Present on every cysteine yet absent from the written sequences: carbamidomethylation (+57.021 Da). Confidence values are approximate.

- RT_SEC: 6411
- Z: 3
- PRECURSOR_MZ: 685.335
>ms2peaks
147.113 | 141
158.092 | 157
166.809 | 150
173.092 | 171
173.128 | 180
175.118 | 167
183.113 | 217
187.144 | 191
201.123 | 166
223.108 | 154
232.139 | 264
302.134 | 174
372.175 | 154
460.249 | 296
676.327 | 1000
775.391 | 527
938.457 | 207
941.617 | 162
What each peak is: 158.09 = y(1)-NH3 | 173.09 = internal TA | 173.13 = a(2) | 175.12 = y(1) | 183.11 = b(2)-H2O | 201.12 = b(2) | 232.14 = y(2) | 372.18 = internal LEE | 460.25 = y(4) | 676.33 = y(6) | 775.39 = y(7) | 938.46 = y(8)
Call: VTATDGTVLEEYVSEVEGR
Match confidence: very likely, 90%
Chemical formula: C87H140N22O35
Calculated monoisotopic mass: 2052.9851 Da
Backbone bonds with an ion: 7 of 18
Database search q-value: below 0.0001
Order taken from the database: V1-T2, A3-E11, S14-E15, V16-E17

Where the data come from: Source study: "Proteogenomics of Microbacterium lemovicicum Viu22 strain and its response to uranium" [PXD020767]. Material from Microbacterium sp. LEw-1055 was analysed. The sample: strain: Viu22. Proteins were proteolysed with trypsin. The measurements were made on Q Exactive HF.